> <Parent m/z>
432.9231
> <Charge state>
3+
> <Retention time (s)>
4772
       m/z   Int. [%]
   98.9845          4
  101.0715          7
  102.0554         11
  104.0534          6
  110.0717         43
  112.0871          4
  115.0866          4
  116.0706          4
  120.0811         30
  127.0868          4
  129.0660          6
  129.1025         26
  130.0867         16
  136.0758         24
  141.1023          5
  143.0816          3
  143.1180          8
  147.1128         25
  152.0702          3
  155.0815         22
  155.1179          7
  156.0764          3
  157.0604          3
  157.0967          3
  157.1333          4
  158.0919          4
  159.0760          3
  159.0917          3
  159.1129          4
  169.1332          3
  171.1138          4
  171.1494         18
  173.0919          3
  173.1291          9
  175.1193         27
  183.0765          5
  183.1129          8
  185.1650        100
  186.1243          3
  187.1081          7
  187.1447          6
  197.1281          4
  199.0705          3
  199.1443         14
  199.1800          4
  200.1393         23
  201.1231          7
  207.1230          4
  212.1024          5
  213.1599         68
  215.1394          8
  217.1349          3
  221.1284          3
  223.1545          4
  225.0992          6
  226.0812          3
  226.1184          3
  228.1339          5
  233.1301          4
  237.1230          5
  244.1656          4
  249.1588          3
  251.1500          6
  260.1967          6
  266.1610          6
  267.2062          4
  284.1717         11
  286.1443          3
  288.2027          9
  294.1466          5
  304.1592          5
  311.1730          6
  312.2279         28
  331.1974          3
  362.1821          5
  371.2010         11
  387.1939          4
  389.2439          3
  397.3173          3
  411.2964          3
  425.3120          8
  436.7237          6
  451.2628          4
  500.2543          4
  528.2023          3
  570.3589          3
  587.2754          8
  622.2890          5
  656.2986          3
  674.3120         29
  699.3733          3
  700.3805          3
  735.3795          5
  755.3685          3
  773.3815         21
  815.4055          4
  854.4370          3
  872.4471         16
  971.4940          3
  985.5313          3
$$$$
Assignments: 147.1128 is y1 +K; 284.1717 is y2 +H; 371.2010 is y3 +S; 500.2543 is y4 +E; 587.2754 is y5 +S; 294.1466 is y5^2; 674.3120 is y6 +S; 773.3815 is y7 +V; 387.1939 is y7^2; 872.4471 is y8 +V; 436.7237 is y8^2; 985.5313 is y9 +L; 213.1599 is b2 +LV; 312.2279 is b3 +V; 425.3120 is b4 +L; 129.1025 is y1-H2O; 130.0867 is y1-NH3; 266.1610 is y2-H2O; 656.2986 is y6-H2O; 755.3685 is y7-H2O; 854.4370 is y8-H2O; 185.1650 is a2; 397.3173 is a4; 159.1129 is int(VS-CO); 171.1494 is int(VV-CO); 187.1081 is int(VS); 199.1443 is int(VV); 225.0992 is int(SH); 411.2964 is int(VVLV); 102.0554 is immonium E; 110.0717 is immonium H
Candidates, best first:
1) LVVLVVSSESHK: 0.99
Modified residues: none; Mass error: +2.0 ppm; Bond coverage: 10 of 11; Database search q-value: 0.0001; Protein match: Thioredoxin domain-containing protein (CELE_ZK973.11, Q9N4L6); Location: 247-258; Precursor neutral mass: 1295.747 Da; Order not shown by the fragments: L1-V2

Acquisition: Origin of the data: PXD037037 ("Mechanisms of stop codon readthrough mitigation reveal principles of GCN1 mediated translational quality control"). The study's record names Caenorhabditis elegans and Homo sapiens. For digestion, trypsin was used. Instrument: Q Exactive HF; fragmentation: HCD.